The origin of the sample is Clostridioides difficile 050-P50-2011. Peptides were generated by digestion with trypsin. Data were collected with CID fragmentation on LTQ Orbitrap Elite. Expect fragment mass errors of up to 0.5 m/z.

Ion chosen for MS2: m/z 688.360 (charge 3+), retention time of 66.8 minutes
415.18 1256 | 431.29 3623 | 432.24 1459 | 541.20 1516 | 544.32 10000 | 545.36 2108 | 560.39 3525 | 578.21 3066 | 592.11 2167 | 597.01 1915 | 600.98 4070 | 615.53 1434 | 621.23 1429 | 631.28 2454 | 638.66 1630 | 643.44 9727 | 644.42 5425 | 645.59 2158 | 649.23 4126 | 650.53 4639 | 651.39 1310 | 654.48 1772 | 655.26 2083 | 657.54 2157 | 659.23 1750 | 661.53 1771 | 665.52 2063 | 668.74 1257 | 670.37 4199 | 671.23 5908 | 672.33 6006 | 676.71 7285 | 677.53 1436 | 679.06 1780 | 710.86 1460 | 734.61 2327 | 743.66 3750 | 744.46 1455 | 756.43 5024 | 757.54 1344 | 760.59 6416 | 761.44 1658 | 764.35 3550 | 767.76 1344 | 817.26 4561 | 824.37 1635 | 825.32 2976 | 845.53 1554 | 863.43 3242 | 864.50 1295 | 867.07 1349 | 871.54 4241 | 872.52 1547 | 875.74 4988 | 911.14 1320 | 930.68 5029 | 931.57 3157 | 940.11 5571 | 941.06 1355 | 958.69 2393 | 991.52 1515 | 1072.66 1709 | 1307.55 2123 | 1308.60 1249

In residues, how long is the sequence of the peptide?
The peptide is 19 residues long.

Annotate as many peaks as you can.
- 431.29: y4
- 544.32: y5
- 643.44: y6
- 756.43: y7
- 871.54: y8
- 1072.66: y10
- 600.98: y11^2+
- 650.53: y12^2+
- 743.66: y14^2+
- 875.74: y16^2+
- 940.11: y17^2+
- 415.18: b4
- 578.21: b5
- 649.23: b6
- 764.35: b7
- 863.43: b8
- 991.52: b9
- 597.01: b11^2+
- 1307.55: b12
- 654.48: b12^2+
- 710.86: b13^2+
- 760.59: b14^2+
- 817.26: b15^2+
- 930.68: b17^2+
- 631.28: b6-18
- 432.24: y4 M+1
- 545.36: y5 M+1
- 644.42: y6 M+1
- 757.54: y7 M+1
- 864.50: b8 M+1
- 872.52: y8 M+1
- 1308.60: b12 M+1

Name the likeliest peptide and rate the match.
ALETYADVQNSDIVINLGK
Probability: 99%

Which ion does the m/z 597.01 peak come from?
m/z 597.01 = b11^2+; the first 11 residues (ALETYADVQNS), charge 2+.